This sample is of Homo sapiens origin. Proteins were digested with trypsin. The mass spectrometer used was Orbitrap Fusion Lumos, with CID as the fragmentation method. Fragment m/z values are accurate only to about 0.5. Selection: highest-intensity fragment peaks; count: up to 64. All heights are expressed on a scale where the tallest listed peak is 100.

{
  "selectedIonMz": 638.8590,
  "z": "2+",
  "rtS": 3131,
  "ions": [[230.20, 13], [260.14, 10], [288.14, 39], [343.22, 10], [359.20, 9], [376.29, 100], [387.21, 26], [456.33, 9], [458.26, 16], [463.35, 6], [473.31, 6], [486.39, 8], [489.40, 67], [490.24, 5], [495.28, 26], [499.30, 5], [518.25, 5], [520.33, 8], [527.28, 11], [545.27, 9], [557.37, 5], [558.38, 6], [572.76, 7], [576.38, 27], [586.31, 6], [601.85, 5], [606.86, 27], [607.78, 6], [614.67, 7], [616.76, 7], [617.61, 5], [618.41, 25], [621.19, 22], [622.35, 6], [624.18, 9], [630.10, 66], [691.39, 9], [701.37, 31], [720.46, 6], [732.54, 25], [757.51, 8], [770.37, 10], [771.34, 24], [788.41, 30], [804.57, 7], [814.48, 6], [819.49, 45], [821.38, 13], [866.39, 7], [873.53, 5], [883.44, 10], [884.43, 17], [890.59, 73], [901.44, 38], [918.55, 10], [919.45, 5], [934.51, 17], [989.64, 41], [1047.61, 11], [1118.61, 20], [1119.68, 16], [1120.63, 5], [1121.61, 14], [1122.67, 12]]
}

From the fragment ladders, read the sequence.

The neutral mass of the precursor (m/z 638.8590, 2+) is 1275.703 Da.

y ions: C-terminus first, starting mass water plus a proton (19.018):
y1 376.29: +357.27 = K(+229.16)
y2 489.40: +113.11 = L/I
y3 618.41: +129.01 = E
y4 732.54: +114.13 = N
y5 819.49: +86.95 = S
y6 890.59: +71.10 = A
y7 989.64: +99.05 = V
Taking the last y ion from MH+ leaves 287.07 = possibly M + R, or T + W (order not shown)

Start at 1.007 (a proton) and follow the b series from the N-terminus:
b2 288.14: +287.13 = possibly M + R, or T + W (order not shown)
b3 387.21: +99.07 = V
b4 458.26: +71.05 = A
b5 545.27: +87.01 = S
b7 788.41: +243.14 = possibly D + Q, or E + N, or G + W, or R + S (order not shown)
b8 901.44: +113.03 = L/I
Delta (MH+ - H2O - last b): 357.26 = K(+229.16)

These steps get as far as (287.13 Da)VASNELK(+229.16), leaving the gaps open. L = Leu or Ile.

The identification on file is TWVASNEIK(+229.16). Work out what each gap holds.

287.13 = TW (calculated 287.127)
Total: 1275.703 Da calculated, 1275.703 Da from the precursor.

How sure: firm
Interpreted peaks: 260.14 -> a2; 288.14 -> b2; 359.20 -> a3; 376.29 -> y1; 387.21 -> b3; 458.26 -> b4; 489.40 -> y2; 490.24 -> y2 M+1; 495.28 -> y7^2; 527.28 -> b5-18; 545.27 -> b5; 618.41 -> y3; 630.10 -> parent-18^2; 732.54 -> y4; 770.37 -> b7-18; 771.34 -> b7-17; 788.41 -> b7; 819.49 -> y5; 883.44 -> b8-18; 884.43 -> b8-17; 890.59 -> y6; 901.44 -> b8; 989.64 -> y7